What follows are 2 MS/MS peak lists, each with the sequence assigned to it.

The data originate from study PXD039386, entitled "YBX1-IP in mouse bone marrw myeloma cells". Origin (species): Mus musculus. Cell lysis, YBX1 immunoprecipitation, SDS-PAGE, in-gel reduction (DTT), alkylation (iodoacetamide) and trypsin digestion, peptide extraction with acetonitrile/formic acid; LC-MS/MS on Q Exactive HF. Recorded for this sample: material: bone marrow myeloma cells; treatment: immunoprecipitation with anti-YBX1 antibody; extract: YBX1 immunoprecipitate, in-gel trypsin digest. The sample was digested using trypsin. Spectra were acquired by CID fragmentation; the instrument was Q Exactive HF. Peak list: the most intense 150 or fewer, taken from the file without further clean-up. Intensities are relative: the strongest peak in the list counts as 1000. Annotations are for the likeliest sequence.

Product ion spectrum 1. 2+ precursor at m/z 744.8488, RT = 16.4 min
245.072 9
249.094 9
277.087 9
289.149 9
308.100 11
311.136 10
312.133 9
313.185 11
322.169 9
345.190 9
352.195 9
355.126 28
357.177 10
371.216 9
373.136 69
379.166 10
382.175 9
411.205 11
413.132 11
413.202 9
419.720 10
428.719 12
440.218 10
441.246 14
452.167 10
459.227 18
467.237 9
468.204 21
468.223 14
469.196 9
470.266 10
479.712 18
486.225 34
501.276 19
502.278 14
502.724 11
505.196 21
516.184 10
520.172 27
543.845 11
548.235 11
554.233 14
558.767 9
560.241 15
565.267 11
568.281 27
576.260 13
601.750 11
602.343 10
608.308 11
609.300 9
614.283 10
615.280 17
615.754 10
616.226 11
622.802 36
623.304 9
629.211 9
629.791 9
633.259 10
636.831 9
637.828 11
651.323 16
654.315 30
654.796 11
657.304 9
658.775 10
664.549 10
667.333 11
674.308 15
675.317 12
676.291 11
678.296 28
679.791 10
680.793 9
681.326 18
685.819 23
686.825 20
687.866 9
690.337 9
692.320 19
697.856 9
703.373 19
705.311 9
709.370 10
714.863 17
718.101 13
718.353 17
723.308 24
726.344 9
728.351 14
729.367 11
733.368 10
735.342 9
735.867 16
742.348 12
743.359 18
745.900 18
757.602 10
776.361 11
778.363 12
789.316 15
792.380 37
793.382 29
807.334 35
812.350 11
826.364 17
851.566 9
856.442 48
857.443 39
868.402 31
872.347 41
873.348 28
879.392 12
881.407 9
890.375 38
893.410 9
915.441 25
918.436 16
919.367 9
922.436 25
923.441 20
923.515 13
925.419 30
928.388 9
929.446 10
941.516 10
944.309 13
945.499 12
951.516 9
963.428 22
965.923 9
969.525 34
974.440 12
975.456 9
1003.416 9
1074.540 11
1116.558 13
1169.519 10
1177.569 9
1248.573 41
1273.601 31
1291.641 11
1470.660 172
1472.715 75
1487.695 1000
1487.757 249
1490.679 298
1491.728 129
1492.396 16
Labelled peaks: y5 690.337, y9 1116.558, y10^2 +Q 622.802, b2 +DE 245.072, b3 +Q 373.136, b4 +L 486.225, b8 928.388, b3-H2O 355.126, b4-H2O 468.204, b4-NH3 469.196, y10^2 iso1 623.304
Proposed peptides:
1) DEQLSPEEEEKR: 0.90
Modified residues: none
Formula: C60H97N17O27
Intensity explained: 6%
Cleavages seen: 5 of 11

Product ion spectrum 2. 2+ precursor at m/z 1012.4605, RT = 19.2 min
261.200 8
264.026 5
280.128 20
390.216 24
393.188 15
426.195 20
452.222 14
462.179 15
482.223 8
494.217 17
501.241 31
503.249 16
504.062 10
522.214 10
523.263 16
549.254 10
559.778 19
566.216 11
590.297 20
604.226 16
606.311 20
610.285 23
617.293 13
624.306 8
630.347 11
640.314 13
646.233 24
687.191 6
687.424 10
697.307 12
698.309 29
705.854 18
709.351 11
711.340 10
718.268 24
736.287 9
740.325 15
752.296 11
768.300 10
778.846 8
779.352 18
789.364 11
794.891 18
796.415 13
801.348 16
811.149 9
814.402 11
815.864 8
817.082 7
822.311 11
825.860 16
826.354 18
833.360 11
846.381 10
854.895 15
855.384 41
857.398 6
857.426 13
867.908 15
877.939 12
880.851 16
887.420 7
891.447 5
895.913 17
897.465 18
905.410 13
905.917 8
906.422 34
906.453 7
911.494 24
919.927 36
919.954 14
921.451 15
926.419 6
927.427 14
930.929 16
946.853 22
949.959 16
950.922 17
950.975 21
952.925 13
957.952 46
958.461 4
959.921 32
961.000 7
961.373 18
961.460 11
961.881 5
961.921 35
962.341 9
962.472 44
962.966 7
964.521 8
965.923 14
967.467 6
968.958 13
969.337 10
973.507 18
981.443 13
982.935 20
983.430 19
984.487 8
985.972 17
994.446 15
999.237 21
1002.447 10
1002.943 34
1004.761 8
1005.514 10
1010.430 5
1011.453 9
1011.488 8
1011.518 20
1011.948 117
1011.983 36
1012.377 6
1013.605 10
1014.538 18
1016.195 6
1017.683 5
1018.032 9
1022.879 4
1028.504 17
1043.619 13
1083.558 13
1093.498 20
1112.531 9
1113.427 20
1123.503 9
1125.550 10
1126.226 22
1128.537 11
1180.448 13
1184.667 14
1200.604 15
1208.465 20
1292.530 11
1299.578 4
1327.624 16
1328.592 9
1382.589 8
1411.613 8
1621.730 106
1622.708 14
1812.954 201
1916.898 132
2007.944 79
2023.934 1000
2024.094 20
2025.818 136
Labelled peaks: y6 610.285, y7 +S 697.307, y8 +E 826.354, y13 1411.613, y15 +PI 1621.730, y16^2 +S 854.895, y17^2 +T 905.410, b12 1327.624, y16-NH3^2 846.381, b5-H2O 482.223, b7-H2O 709.351, y17^2 iso1 905.917
Proposed peptides:
1) DVTSPINEQDVESSSSSSR: 0.90
Modified residues: none
Formula: C79H130N24O38
Intensity explained: 6%
Cleavages seen: 7 of 18